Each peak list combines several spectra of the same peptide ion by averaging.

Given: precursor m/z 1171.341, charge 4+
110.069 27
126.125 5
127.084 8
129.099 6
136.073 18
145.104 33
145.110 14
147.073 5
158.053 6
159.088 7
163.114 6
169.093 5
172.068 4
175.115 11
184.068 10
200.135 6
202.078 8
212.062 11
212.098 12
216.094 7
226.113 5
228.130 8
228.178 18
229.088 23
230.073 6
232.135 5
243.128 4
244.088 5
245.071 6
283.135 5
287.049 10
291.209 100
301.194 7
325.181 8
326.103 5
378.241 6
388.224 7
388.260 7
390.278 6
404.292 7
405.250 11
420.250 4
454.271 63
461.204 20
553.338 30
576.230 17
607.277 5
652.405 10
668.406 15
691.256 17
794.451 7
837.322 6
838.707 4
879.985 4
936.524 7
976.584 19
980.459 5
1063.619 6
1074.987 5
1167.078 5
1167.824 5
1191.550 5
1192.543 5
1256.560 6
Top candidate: [+144.1021]-SNDDDNNK[+144.1021]NNNNNDK[+144.1021]YAELWIGNHDK[+144.1021]SPNLVVYK[+144.1021]
How sure: very high, 99%
Chemical formula: C188[13C]15H313N56[15N]5O66
Monoisotopic mass: 4681.3366 Da
Explained intensity: 67%
Order taken from the database: N2-D3, N6-K8, N9-K15, Y16-E18, L19-W20, G22-N23, H24-D25, P28-L30
Peak identities:
y1: 291.209
y2: 454.271
y3: 553.338
imm. H: 110.069
NN internal: 229.088
b3: 461.204
y7: 976.584
imm. Y: 136.073
b5: 691.256
b4: 576.230
y9++: 668.406
whole tag: 145.110
PN internal: 212.098
y4: 652.405
NL internal: 228.130
PNL internal: 325.181
ND-CO internal: 202.078
y11++: 794.451
DK[+144.1021] internal: 388.224
y14++: 936.524
imm. W: 159.088
ND internal: 230.073
y8: 1063.619
b18++: 1256.560
NL-CO internal: 200.135
b8 M+1: 1192.543
b1: 232.135
b8: 1191.550
precursor-NH3++++: 1167.078
b15++: 1074.987
EL internal: 243.128
GN internal: 172.068
y13++: 879.985

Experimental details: Source species: Plasmodium falciparum. Fragmentation | HCD.